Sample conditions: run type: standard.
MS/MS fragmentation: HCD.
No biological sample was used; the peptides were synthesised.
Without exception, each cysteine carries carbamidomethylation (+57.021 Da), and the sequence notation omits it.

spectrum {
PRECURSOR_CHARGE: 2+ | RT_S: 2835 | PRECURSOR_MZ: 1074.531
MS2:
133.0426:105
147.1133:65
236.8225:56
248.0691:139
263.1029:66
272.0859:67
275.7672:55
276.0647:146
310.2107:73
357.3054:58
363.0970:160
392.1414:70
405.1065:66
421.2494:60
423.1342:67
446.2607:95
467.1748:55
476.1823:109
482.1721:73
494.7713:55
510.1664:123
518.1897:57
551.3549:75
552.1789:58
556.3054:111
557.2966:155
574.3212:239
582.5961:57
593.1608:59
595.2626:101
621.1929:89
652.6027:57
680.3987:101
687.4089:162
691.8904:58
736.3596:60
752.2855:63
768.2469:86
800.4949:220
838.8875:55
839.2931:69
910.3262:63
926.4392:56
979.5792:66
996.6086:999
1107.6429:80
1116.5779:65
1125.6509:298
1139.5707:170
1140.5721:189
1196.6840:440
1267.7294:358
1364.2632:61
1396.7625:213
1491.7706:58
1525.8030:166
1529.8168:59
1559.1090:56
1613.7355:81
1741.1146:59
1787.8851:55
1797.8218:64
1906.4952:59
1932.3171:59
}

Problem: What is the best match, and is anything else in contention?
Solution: ISCDFEEAAEPVLIQEGLK 99%

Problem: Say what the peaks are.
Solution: 996.61 y9; 1196.68 y11; 1267.73 y12; 1125.65 y10; 574.32 y5; 800.49 y7; 1396.76 y13; 1525.80 y14; 687.41 y6; 363.10 internal SCD; 557.30 y5-NH3; 276.06 internal CD; 248.07 internal SC; 510.17 internal SCDF; 556.31 y5-H2O; 476.18 b4; 133.04 imm C(cam); 680.40 internal PVLIQE; 446.26 y4; 1107.64 y10-H2O; 551.35 internal PVLIQ; 310.21 internal PVL; 423.13 internal CDF; 979.58 y9-NH3; 263.10 internal DF; 147.11 y1; 752.29 b6; 552.18 internal CDFE; 1787.89 y16